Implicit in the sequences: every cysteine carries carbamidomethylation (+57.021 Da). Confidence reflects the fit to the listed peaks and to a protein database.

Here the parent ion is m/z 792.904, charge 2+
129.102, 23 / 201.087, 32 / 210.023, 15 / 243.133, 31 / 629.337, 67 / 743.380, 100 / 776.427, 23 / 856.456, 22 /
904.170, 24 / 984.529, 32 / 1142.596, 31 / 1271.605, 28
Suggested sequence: EALESAQINPSGNVR (prob. 90%)
Modifications: none | Molecular formula: C65H109N21O25 | Bonds covered: 6 of 14 | Species: Phaeocystis antarctica | Measured neutral mass: 1583.793 Da | Stretches of unproven order: E1-A2, L3-E4, S5-A6, P10-R15
Labelled peaks:
- b2, 201.087
- int LE, 243.133
- y6, 629.337
- y7, 743.380
- y8, 856.456
- y9, 984.529
- y11, 1142.596

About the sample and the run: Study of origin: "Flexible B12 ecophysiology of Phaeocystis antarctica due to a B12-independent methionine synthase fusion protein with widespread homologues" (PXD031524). Biological source: Phaeocystis antarctica. Digested with trypsin. MS instrument: Q Exactive.